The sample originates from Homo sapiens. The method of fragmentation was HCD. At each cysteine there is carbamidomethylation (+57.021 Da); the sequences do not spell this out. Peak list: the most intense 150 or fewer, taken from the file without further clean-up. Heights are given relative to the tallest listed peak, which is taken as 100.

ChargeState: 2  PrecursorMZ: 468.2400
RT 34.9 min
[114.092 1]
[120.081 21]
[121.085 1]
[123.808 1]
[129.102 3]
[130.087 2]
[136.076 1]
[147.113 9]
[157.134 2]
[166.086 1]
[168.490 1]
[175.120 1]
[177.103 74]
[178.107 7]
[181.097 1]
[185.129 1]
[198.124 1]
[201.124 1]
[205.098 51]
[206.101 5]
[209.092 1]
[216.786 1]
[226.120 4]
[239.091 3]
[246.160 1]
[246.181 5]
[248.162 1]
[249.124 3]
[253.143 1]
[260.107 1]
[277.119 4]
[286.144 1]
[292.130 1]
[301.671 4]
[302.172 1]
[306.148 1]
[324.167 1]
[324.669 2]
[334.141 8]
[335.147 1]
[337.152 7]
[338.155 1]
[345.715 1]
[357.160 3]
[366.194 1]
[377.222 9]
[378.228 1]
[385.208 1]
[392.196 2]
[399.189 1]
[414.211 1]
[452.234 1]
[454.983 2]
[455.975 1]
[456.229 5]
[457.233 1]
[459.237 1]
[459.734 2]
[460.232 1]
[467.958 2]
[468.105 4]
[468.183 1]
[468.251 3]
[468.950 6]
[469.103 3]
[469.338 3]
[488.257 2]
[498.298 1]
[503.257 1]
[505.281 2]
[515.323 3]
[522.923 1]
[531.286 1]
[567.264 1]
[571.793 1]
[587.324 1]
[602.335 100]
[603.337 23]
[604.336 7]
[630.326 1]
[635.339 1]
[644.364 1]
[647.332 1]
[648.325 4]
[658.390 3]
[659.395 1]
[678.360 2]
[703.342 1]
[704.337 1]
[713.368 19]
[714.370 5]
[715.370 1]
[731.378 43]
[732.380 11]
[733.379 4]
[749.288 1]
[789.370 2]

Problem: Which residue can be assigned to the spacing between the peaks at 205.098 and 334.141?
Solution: The step is 129.043; glutamate (E) has residue mass 129.043 and matches it.

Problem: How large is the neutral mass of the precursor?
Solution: 934.465 Da. Working: subtract the proton mass 1.00728 from the m/z, then multiply by 2.

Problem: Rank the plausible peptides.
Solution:
1. GFEPQMVK	fairly confident, 90%

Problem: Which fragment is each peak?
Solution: 120.081 imm F, 121.085 imm F iso1, 129.102 y1-H2O, 130.087 y1-NH3, 147.113 y1, 177.103 a2, 178.107 a2 iso1, 198.124 internal PQ-CO, 205.098 b2, 206.101 b2 iso1, 226.120 internal PQ, 246.181 y2, 249.124 internal FE-CO, 253.143 y4++, 260.107 internal QM, 277.119 internal FE, 301.671 y5++, 302.172 y5++ iso1, 306.148 a3, 334.141 b3, 335.147 b3 iso1, 357.160 internal PQM, 366.194 y6++, 377.222 y3, 378.228 y3 iso1, 456.229 internal PQMV, 457.233 internal PQMV iso1, 459.237 precursor-H2O++, 488.257 y4-NH3, 505.281 y4, 602.335 y5, 603.337 y5 iso1, 604.336 y5 iso2, 713.368 y6-H2O, 714.370 y6-H2O iso1, 715.370 y6-H2O iso2, 731.378 y6, 732.380 y6 iso1, 733.379 y6 iso2, 789.370 b7

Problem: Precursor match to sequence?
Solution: With a calculated m/z of 468.2364, the error comes to +7.7 ppm.